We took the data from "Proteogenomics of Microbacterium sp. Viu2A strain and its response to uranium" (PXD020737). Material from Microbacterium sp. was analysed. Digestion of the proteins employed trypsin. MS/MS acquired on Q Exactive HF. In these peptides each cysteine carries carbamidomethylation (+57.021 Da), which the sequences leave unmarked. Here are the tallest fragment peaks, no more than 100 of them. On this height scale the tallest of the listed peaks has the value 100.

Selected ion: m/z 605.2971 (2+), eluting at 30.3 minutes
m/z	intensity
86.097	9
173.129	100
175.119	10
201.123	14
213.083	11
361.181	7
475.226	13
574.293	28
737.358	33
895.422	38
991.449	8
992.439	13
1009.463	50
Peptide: SLNGTYVNGER 0.99
Mods: none
Formula: C50H80N16O19
Precursor error: +0.9 ppm
Matched intensity: 97%
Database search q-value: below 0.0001
Measured neutral mass: 1208.580 Da
Peaks accounted for:
y1 +R: 175.119
y3 +GE: 361.181
y4 +N: 475.226
y5 +V: 574.293
y6 +Y: 737.358
y8 +GT: 895.422
y9 +N: 1009.463
b2 +SL: 201.123
y9-H2O: 991.449
y9-NH3: 992.439
a2: 173.129
Imm-L/I: 86.097